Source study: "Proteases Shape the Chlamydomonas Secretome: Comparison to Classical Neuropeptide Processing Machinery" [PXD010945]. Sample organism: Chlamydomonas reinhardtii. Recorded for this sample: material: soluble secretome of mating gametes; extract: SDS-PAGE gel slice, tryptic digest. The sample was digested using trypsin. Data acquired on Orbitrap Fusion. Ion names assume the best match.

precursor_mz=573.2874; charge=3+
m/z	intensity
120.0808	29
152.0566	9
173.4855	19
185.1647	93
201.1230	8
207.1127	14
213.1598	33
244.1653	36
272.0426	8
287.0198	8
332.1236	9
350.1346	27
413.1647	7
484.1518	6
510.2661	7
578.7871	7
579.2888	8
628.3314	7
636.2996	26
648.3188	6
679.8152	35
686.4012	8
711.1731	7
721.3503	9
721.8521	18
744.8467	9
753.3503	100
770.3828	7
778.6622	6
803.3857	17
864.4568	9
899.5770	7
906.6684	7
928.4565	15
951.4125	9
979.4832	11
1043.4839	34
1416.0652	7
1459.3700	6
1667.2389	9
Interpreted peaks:
| m/z | ion |
|---|---|
| 244.1653 | y2 +PK |
| 510.2661 | y4 +HE |
| 770.3828 | y6 +IM(ox) |
| 928.4565 | y8 +GT |
| 1043.4839 | y9 +D |
| 578.7871 | y10++ +I |
| 636.2996 | y11++ +D |
| 679.8152 | y12++ +S |
| 753.3503 | y13++ +F |
| 213.1598 | b2 +IV |
| 864.4568 | y8-CH4SO |
| 979.4832 | y9-CH4SO |
| 721.3503 | y13-CH4SO++ |
| 185.1647 | a2 |
| 332.1236 | int(FSD-H2O) |
| 350.1346 | int(FSD) |
| 120.0808 | imm. F |
| 579.2888 | y10++ iso1 |
Candidate peptides:
* IVFSDIDGTIM(ox)HEPK 0.99
Modified residues: oxidation on M11; Backbone bonds with an ion: 9 of 14; Protein: Sucrose phosphatase-like domain-containing protein (CHLRE_09g396500v5, A0A2K3DD66); Taxon: Chlamydomonas reinhardtii; Precursor neutral mass: 1716.840 Da; Order taken from the database: I1-V2, G8-T9, I10-M11, H12-E13, P14-K15